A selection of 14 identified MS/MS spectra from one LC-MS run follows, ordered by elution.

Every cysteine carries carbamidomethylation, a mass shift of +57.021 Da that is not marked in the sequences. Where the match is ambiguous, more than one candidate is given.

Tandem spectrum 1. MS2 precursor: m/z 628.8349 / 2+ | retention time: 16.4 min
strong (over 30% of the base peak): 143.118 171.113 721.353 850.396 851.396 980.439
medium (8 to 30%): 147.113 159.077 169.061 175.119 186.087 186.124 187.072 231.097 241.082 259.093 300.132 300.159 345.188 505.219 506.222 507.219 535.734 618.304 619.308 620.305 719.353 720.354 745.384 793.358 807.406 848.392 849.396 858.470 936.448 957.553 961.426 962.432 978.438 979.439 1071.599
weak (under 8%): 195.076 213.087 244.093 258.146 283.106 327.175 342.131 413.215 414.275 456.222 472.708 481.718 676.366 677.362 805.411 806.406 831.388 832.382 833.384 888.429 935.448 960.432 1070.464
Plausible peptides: {"GQNVLDQQVQK": "high, 85%", "another sequence or form": "very low, 15%"}
Share of listed intensity explained: 11%; Backbone bonds with an ion: 5 of 10; Measured neutral mass: 1255.655 Da
Assignments: 147.11 y1 +K, 745.38 y6, 858.47 y7 +L, 186.09 b2 +GQ, 300.13 b3 +N, 258.15 y2-NH3, 169.06 b2-NH3, 283.11 b3-NH3

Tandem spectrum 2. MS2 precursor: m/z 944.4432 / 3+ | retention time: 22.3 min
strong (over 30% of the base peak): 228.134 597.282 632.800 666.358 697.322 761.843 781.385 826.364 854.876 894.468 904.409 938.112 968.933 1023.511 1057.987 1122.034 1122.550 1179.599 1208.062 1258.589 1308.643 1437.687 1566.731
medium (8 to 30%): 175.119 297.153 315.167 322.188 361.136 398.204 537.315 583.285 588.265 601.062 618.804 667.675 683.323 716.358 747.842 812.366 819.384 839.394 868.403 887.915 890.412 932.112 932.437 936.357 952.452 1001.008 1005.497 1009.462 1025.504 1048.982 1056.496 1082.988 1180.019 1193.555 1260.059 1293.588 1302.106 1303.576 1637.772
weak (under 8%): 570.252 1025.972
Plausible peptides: {"GGLSTGDKPGGEHAEEEGVEIDESKFR selected as M+1": "very high, 99%"}
Share of listed intensity explained: 83%; Backbone bonds with an ion: 20 of 26; Measured neutral mass: 2830.308 Da (M+1 peak)
Assignments: 175.12 y1 +R, 322.19 y2 +F, 537.32 y4 +SK, 666.36 y5 +E, 781.39 y6 +D, 894.47 y7 +I, 1023.51 y8 +E, 1179.60 y10 +GV, 1308.64 y11 +E, 1437.69 y12 +E, 1566.73 y13 +E, 1637.77 y14 +A, 819.38 y14++, 887.92 y15++ +H, 1009.46 y18++ +GGE, 1057.99 y19++ +P, 1122.03 y20++ +K, 1208.06 y22++ +GD, 1258.59 y23++ +T, 1302.11 y24++ +S, 868.40 y24+++, 228.13 b3 +GGL, 315.17 b4 +S, 588.27 b7 +TGD, 716.36 b8 +K, 1056.50 b12, 1193.56 b13 +H, 597.28 b13++, 632.80 b14++ +A, 697.32 b15++ +E, 761.84 b16++ +E, 826.36 b17++ +E, 854.88 b18++ +G, 904.41 b19++ +V, 968.93 b20++ +E, 1082.99 b22++ +ID, 1005.50 y8-H2O, 1048.98 y19-H2O++, 1293.59 y24-NH3++, 297.15 b4-H2O, 398.20 b5-H2O, 570.25 b7-H2O, 938.11 precursor-H2O+++, 361.14 int STGD

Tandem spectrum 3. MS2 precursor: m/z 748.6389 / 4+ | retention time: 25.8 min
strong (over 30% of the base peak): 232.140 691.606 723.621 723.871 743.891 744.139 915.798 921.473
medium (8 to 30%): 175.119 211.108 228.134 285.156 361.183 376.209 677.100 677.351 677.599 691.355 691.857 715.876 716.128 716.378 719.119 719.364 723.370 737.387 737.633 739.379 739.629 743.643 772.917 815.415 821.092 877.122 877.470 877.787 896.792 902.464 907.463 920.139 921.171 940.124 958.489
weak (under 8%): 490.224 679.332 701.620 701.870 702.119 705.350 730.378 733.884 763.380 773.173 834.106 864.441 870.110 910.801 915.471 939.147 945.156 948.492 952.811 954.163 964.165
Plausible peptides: {"VQGPFGVIRPPLRGQRPQEEEEEEGR selected as M+2": "high, 85%", "another sequence or form": "very low, 15%"}
Share of listed intensity explained: 53%; Backbone bonds with an ion: 10 of 25; Measured neutral mass: 2990.526 Da (M+2 peak)
Assignments: 175.12 y1 +R, 232.14 y2 +G, 361.18 y3 +E, 490.22 y4 +E, 679.33 y17+++, 821.09 y21+++, 870.11 y22+++ +F, 902.46 y23+++ +P, 677.10 y23++++, 921.47 y24+++ +G, 691.36 y24++++, 964.17 y25+++ +Q, 723.37 y25++++, 228.13 b2 +VQ, 285.16 b3 +G, 834.11 b22+++, 877.12 b23+++ +E, 920.14 b24+++ +E, 939.15 b25+++ +G, 211.11 b2-NH3, 677.35 y23++++ iso1, 677.60 y23++++ iso2, 691.61 y24++++ iso1, 691.86 y24++++ iso2, 723.62 y25++++ iso1, 723.87 y25++++ iso2

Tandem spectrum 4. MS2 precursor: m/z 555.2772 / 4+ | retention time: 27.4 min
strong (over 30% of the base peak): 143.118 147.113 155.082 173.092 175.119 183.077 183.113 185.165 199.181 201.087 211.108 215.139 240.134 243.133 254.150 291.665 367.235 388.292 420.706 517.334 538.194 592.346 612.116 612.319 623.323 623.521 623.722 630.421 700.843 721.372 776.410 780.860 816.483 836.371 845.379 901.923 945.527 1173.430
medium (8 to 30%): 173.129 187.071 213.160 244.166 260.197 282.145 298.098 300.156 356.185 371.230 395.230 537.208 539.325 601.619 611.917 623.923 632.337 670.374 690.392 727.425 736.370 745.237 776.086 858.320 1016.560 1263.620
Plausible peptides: {"EAVILECHSCAEGEIEKLK selected as M+3": "very high, 99%"}
Share of listed intensity explained: 48%; Backbone bonds with an ion: 15 of 18; Measured neutral mass: 2217.080 Da (M+3 peak)
Assignments: 147.11 y1 +K, 260.20 y2 +L, 388.29 y3 +K, 517.33 y4 +E, 630.42 y5 +I, 816.48 y7 +GE, 945.53 y8 +E, 1016.56 y9 +A, 1263.62 y11 +SC, 700.84 y12++ +H, 780.86 y13++ +C, 845.38 y14++ +E, 901.92 y15++ +L, 601.62 y15+++, 201.09 b2 +EA, 300.16 b3 +V, 371.23 y6-H2O++, 836.37 y14-H2O++, 183.08 b2-H2O, 282.15 b3-H2O, 395.23 b4-H2O, 173.09 a2, 185.17 int VI-CO, 187.07 int EG, 213.16 int VI, 215.14 int LE-CO, 243.13 int LE, 298.10 int CH

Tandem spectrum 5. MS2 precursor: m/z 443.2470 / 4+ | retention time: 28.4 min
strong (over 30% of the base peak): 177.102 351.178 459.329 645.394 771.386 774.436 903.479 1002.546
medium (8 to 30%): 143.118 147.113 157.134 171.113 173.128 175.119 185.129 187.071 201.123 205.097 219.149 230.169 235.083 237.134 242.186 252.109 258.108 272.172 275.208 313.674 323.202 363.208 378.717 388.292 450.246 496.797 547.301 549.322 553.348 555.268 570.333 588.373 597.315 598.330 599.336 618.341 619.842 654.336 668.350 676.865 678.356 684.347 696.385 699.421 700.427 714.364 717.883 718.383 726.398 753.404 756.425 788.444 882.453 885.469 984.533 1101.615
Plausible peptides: {"LGFVNHVVEEGEALKK selected as M+1": "very high, 99%"}
Share of listed intensity explained: 65%; Backbone bonds with an ion: 14 of 15; Measured neutral mass: 1768.959 Da (M+1 peak)
Assignments: 147.11 y1 +K, 275.21 y2 +K, 388.29 y3 +L, 459.33 y4 +A, 230.17 y4++, 588.37 y5 +E, 645.39 y6 +G, 323.20 y6++, 774.44 y7 +E, 903.48 y8 +E, 1002.55 y9 +V, 1101.62 y10 +V, 619.84 y11++ +H, 676.87 y12++ +N, 726.40 y13++ +V, 171.11 b2 +LG, 668.35 b6, 756.43 y7-H2O, 378.72 y7-H2O++, 885.47 y8-H2O, 984.53 y9-H2O, 717.88 y13-NH3++, 143.12 a2, 157.13 int AL-CO, 177.10 int GF-CO, 185.13 int AL, 187.07 int EG, 205.10 int GF, 237.13 int HV, 242.19 int LK, 252.11 int NH, 258.11 int GEA, 351.18 int VNH, 450.25 int VNHV, 718.38 y13-NH3++ iso1

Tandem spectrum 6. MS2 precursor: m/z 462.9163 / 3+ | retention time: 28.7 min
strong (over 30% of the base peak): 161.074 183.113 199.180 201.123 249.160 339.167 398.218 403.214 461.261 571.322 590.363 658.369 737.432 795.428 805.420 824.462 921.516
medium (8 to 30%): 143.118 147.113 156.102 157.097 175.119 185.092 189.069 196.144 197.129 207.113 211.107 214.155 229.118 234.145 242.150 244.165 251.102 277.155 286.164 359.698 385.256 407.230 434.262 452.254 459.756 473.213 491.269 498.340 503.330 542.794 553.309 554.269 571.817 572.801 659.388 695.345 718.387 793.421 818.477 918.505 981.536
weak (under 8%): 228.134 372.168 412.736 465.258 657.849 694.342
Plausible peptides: {"GMIYPSFSSIRK selected as M+1": "very high, 99%"}
Share of listed intensity explained: 26%; Backbone bonds with an ion: 8 of 11; Measured neutral mass: 1385.727 Da (M+1 peak)
Assignments: 147.11 y1 +K, 503.33 y4 +SIR, 590.36 y5 +S, 737.43 y6 +F, 824.46 y7 +S, 412.74 y7++, 921.52 y8 +P, 461.26 y8++, 542.79 y9++ +Y, 189.07 b2 +GM, 452.25 y8-H2O++, 161.07 a2

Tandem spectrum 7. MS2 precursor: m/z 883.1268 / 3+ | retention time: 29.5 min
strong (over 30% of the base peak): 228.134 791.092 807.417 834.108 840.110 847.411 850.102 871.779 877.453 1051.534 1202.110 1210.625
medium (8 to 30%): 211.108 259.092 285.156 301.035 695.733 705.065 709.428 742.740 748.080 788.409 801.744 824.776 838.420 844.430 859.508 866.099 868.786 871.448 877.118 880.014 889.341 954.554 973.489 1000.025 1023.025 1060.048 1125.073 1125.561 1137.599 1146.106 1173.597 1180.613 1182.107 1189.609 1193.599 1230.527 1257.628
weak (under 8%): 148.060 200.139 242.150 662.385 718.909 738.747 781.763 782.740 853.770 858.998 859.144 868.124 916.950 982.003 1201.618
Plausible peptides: {"VQGPFGVIRPPLRGQRPQEEEEE": "high, 90%"}
Share of listed intensity explained: 63%; Backbone bonds with an ion: 9 of 22; Measured neutral mass: 2646.359 Da
Assignments: 148.06 y1 +E, 889.34 y7, 1230.53 y10 +GQR, 847.41 y14++, 982.00 y16++ +IR, 1060.05 y18++ +GV, 1182.11 y20++ +PF, 788.41 y20+++, 1210.63 y21++ +G, 807.42 y21+++, 850.10 y22+++ +Q, 228.13 b2 +VQ, 285.16 b3 +G, 954.55 b9, 709.43 b13++, 880.01 b16++ +GQR, 259.09 y2-H2O, 916.95 y15-NH3++, 973.49 y16-NH3++, 1023.03 y17-NH3++, 1051.53 y18-NH3++, 1125.07 y19-NH3++, 1173.60 y20-NH3++, 1201.62 y21-H2O++, 1202.11 y21-NH3++, 211.11 b2-NH3, 200.14 a2, 877.12 precursor-H2O+++, 877.45 precursor-NH3+++

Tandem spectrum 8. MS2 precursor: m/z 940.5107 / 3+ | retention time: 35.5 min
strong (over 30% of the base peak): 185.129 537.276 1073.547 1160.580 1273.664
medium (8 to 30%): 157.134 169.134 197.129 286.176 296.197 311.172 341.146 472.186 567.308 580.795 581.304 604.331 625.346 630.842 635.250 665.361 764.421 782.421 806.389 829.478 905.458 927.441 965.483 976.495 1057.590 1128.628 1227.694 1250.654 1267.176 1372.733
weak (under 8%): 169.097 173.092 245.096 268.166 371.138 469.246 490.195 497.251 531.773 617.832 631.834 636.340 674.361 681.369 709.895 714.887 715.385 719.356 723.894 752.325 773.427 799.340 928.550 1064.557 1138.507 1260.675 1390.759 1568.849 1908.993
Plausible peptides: {"IATPVNWKPDQPVVISPAVSDEEAKK selected as M+1": "very high, 99%"}
Share of listed intensity explained: 68%; Backbone bonds with an ion: 15 of 25; Protein's organism: Arabidopsis thaliana; Measured neutral mass: 2818.510 Da (M+1 peak)
Assignments: 604.33 y5, 719.36 y6 +D, 806.39 y7 +S, 905.46 y8 +V, 976.50 y9 +A, 1073.55 y10 +P, 537.28 y10++, 1160.58 y11 +S, 580.80 y11++, 1273.66 y12 +I, 1372.73 y13 +V, 1568.85 y15 +PV, 1908.99 y18 +PDQ, 1267.18 y23++, 185.13 b2 +IA, 286.18 b3 +T, 782.42 b7, 1250.65 b11, 674.36 b12++ +P, 723.89 b13++ +V, 773.43 b14++ +V, 268.17 b3-H2O, 714.89 b13-H2O++, 157.13 a2, 169.10 int PA, 169.13 int PV-CO, 173.09 int AT, 197.13 int PV, 296.20 int PVV, 311.17 int PVN, 341.15 int PDQ, 497.25 int PVNW, 625.35 int PVNWK, 636.34 int PDQPVV, 715.39 b13-H2O++ iso1

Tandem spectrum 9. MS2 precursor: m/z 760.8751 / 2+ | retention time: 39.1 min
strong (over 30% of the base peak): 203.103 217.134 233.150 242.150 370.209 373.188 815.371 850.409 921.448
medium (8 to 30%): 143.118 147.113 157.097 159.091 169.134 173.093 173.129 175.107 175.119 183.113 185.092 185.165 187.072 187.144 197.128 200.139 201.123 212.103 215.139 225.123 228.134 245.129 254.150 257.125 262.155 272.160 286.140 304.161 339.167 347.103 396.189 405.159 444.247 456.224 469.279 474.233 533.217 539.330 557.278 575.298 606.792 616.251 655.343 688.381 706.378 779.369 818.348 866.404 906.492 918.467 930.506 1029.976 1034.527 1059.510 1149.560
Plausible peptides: {"IQQVGECPFQTTI": "very high, 99%"}
Share of listed intensity explained: 39%; Backbone bonds with an ion: 6 of 12; Measured neutral mass: 1519.736 Da
Assignments: 233.15 y2 +TI, 706.38 y6, 866.40 y7 +C, 242.15 b2 +IQ, 370.21 b3 +Q, 469.28 b4 +V, 655.34 b6 +GE, 815.37 b7 +C, 215.14 y2-H2O, 444.25 y4-H2O, 225.12 b2-NH3, 286.14 int VGE, 347.10 int GEC, 373.19 int PFQ, 405.16 int CPF, 474.23 int PFQT, 533.22 int CPFQ

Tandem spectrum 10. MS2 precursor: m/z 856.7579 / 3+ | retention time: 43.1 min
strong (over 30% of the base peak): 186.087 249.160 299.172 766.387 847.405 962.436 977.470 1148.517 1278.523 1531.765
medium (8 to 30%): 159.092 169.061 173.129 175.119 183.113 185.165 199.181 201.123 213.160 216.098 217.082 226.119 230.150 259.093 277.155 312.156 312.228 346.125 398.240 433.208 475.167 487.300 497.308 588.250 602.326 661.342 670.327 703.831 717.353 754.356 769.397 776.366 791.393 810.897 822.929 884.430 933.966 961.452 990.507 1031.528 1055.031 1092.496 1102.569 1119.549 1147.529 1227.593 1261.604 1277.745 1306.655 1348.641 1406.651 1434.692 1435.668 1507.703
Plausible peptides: {"ISEEEIVFLTKGEDPYDDNVVR selected as M+1": "very high, 99%"}
Share of listed intensity explained: 32%; Backbone bonds with an ion: 16 of 21; Measured neutral mass: 2567.252 Da (M+1 peak)
Assignments: 175.12 y1 +R, 487.30 y4 +NVV, 602.33 y5 +D, 717.35 y6 +D, 977.47 y8 +PY, 1092.50 y9 +D, 1406.65 y12 +KGE, 703.83 y12++, 1507.70 y13 +T, 754.36 y13++, 810.90 y14++ +L, 884.43 y15++ +F, 933.97 y16++ +V, 990.51 y17++ +I, 1055.03 y18++ +E, 1119.55 y19++ +E, 1227.59 y21++ +SE, 201.12 b2 +IS, 588.25 b5 +EEE, 183.11 b2-H2O, 312.16 b3-H2O, 173.13 a2, 346.13 int SEE, 475.17 int SEEE

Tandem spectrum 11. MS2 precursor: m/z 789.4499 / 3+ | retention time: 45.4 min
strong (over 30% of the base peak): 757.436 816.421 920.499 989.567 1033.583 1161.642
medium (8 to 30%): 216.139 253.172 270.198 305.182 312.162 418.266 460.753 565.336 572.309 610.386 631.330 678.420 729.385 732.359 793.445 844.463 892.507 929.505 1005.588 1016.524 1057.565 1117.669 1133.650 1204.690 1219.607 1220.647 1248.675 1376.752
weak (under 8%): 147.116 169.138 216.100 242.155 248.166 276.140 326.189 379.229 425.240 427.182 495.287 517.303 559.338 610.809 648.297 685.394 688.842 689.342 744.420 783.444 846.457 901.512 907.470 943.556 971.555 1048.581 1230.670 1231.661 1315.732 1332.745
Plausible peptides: {"LRPGSVFYLQSKPVDIFLGTK selected as M+1": "very high, 99%"}
Share of listed intensity explained: 58%; Backbone bonds with an ion: 13 of 20; Measured neutral mass: 2365.328 Da (M+1 peak)
Assignments: 305.18 y3 +GTK, 418.27 y4 +L, 565.34 y5 +F, 678.42 y6 +I, 793.45 y7 +D, 892.51 y8 +V, 989.57 y9 +P, 495.29 y9++, 1117.67 y10 +K, 559.34 y10++, 1204.69 y11 +S, 1332.75 y12 +Q, 1048.58 y19++, 757.44 b7, 920.50 b8 +Y, 460.75 b8++, 1033.58 b9 +L, 1161.64 b10 +Q, 1248.68 b11 +S, 844.46 b15++, 1315.73 y12-NH3, 1230.67 b11-H2O, 1005.59 a9, 1133.65 a10, 783.44 precursor-NH3+++, 425.24 int PVDI, 572.31 int PVDIF, 685.39 int PVDIFL

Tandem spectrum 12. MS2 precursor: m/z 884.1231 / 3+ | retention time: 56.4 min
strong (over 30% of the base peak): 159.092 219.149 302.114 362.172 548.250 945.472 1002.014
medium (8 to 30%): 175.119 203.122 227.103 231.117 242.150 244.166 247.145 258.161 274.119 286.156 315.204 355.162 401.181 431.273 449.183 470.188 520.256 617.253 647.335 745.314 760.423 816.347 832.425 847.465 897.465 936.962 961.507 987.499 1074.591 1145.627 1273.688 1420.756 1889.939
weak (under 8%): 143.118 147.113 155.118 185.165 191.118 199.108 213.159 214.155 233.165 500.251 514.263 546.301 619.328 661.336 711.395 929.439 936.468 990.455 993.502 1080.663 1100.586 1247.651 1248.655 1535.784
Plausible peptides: {"VFDWVIPEQDFQALNSITDQKR selected as M+1": "very high, 99%"}
Share of listed intensity explained: 75%; Backbone bonds with an ion: 16 of 21; Measured neutral mass: 2649.347 Da (M+1 peak)
Assignments: 175.12 y1 +R, 431.27 y3 +QK, 546.30 y4 +D, 847.47 y7 +SIT, 961.51 y8 +N, 1074.59 y9 +L, 1145.63 y10 +A, 1273.69 y11 +Q, 1420.76 y12 +F, 1535.78 y13 +D, 832.43 y14++ +Q, 945.47 y16++ +PE, 1002.01 y17++ +I, 247.15 b2 +VF, 362.17 b3 +D, 548.25 b4 +W, 936.47 y16-H2O++, 936.96 y16-NH3++, 993.50 y17-NH3++, 219.15 a2, 520.26 a4, 185.17 int VI-CO, 199.11 int PE-CO, 213.16 int VI, 227.10 int PE, 258.16 int WV-CO, 274.12 int DW-CO, 286.16 int WV, 302.11 int DW, 355.16 int PEQ, 401.18 int DWV, 449.18 int FDW, 470.19 int PEQD, 514.26 int DWVI, 617.25 int PEQDF, 745.31 int PEQDFQ, 159.09 imm. W

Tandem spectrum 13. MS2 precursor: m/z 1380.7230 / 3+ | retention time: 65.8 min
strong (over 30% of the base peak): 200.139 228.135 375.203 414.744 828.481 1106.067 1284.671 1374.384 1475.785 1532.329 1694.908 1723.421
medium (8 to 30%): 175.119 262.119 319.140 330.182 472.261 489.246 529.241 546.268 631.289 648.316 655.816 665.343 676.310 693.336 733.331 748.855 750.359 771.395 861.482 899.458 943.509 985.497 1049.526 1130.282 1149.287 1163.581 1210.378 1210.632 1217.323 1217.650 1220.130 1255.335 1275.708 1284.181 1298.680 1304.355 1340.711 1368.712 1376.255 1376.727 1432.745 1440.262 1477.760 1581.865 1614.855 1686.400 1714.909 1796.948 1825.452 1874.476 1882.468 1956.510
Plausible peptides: {"NIFNGFGPEVIAQALKIDLQTAQQLQNQDDNRGNIVR selected as M+2": "very high, 99%"}
Share of listed intensity explained: 74%; Backbone bonds with an ion: 22 of 36; Measured neutral mass: 4139.147 Da (M+2 peak)
Assignments: 175.12 y1 +R, 828.48 y7, 414.74 y7++, 943.51 y8 +D, 472.26 y8++, 771.40 y13++, 899.46 y15++ +QQ, 985.50 y17++ +TA, 1049.53 y18++ +Q, 1106.07 y19++ +L, 1163.58 y20++ +D, 1220.13 y21++ +I, 1284.18 y22++ +K, 1340.71 y23++ +L, 1440.26 y25++ +QA, 1475.79 y26++ +A, 1532.33 y27++ +I, 1581.87 y28++ +V, 1694.91 y30++ +PE, 1723.42 y31++ +G, 1796.95 y32++ +F, 1825.45 y33++ +G, 1882.47 y34++ +N, 1304.36 y35+++ +F, 228.14 b2 +NI, 375.20 b3 +F, 489.25 b4 +N, 546.27 b5 +G, 693.34 b6 +F, 750.36 b7 +G, 1686.40 y30-NH3++, 1714.91 y31-NH3++, 529.24 b5-NH3, 676.31 b6-NH3, 733.33 b7-NH3, 200.14 a2, 665.34 a6, 1374.38 precursor-NH3+++, 262.12 int FN, 319.14 int FNG

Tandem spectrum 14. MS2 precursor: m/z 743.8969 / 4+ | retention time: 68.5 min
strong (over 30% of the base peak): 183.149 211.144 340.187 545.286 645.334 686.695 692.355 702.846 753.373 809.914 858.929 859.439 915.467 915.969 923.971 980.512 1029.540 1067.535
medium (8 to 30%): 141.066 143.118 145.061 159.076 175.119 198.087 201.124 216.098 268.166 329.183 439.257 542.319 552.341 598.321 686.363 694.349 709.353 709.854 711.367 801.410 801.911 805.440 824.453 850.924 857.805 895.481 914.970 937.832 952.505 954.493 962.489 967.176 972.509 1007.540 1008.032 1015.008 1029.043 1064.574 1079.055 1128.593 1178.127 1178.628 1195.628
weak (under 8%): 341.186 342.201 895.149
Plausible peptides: {"ASGASQLVVKDLTEEFVKDFIFPCLR selected as M+3": "very high, 98%"}
Share of listed intensity explained: 28%; Backbone bonds with an ion: 14 of 25; Measured neutral mass: 2971.558 Da (M+3 peak)
Assignments: 175.12 y1 +R, 545.29 y4 +PCL, 692.36 y5 +F, 805.44 y6 +I, 952.51 y7 +F, 1067.54 y8 +D, 1195.63 y9 +K, 598.32 y9++, 1015.01 y16++, 1079.06 y17++ +K, 1128.59 y18++ +V, 1178.13 y19++ +V, 895.15 y22+++ +SQL, 937.83 y24+++ +GA, 159.08 b2 +AS, 216.10 b3 +G, 141.07 b2-H2O, 198.09 b3-H2O, 329.18 int SQL, 895.48 y22+++ iso1, 1178.63 y19++ iso1

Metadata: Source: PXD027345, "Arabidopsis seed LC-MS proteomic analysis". The sample was obtained from Arabidopsis thaliana. Experimental condition: strain: Columbia-0; material: germinating seeds; genotype: wild type; extract: total protein, chloroform/methanol precipitation, tryptic digest. For digestion, trypsin was used. Acquired on Q Exactive HF with HCD.